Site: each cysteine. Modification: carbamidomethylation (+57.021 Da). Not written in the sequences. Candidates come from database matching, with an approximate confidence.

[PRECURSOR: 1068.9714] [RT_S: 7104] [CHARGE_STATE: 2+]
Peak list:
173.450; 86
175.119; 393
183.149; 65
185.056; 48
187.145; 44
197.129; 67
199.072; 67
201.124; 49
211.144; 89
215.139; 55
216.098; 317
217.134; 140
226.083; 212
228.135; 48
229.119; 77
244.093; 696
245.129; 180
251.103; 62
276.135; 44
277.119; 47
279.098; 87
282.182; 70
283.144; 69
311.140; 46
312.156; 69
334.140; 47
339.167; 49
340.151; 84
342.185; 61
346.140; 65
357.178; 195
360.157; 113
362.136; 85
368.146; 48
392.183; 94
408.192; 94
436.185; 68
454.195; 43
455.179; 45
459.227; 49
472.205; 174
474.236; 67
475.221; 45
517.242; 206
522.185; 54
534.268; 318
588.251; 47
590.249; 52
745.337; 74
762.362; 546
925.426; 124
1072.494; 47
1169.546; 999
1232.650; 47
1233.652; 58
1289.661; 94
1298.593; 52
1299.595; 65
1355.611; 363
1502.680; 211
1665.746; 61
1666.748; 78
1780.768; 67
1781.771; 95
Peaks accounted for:
175.119 → y1 +R
534.268 → y4 +PFD
762.362 → y6 +PM
925.426 → y7 +Y
1072.494 → y8 +F
1169.546 → y9 +P
1298.593 → y10 +E
1355.611 → y11 +G
1502.680 → y12 +F
1665.746 → y13 +Y
1780.768 → y14 +D
244.093 → b2 +NE
357.178 → b3 +I
472.205 → b4 +D
517.242 → y4-NH3
745.337 → y6-NH3
226.083 → b2-H2O
339.167 → b3-H2O
340.151 → b3-NH3
454.195 → b4-H2O
455.179 → b4-NH3
216.098 → a2
201.124 → int ID-CO
217.134 → int PF-CO
229.119 → int ID
245.129 → int PF
251.103 → int DY-CO
279.098 → int DY
283.144 → int YF-CO
311.140 → int YF
334.140 → int FGE
360.157 → int PFD
392.183 → int IDY
408.192 → int PFY
588.251 → int PMPFD
1299.595 → y10 iso1
1666.748 → y13 iso1
1781.771 → y14 iso1
Peptide call: NEIDYFGEPFYPMPFDR
Match confidence: firm, 99%
Mods: none | Monoisotopic mass: 2135.9299 Da | Explained intensity: 81% | Cleavages seen: 12 of 16 | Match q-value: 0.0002 | Protein: ABC transporter, substrate-binding protein, family 5 (oppA2, D5RBS0) | Protein positions: 246-262 | Organism: Fusobacterium nucleatum | Precursor neutral mass: 2135.928 Da

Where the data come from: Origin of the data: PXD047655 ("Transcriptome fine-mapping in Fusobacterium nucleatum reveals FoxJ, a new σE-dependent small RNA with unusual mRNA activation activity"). Sample from Fusobacterium nucleatum subsp. nucleatum ATCC 23726. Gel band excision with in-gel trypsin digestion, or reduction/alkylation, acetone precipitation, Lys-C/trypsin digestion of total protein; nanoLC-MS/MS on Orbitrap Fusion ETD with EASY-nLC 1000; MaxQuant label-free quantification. Experimental condition: strain: ATCC 23726; material: cells; genome: NZ_CP028109.1. Proteolysis was carried out with trypsin. The instrument was Orbitrap Fusion, and the fragmentation method was HCD.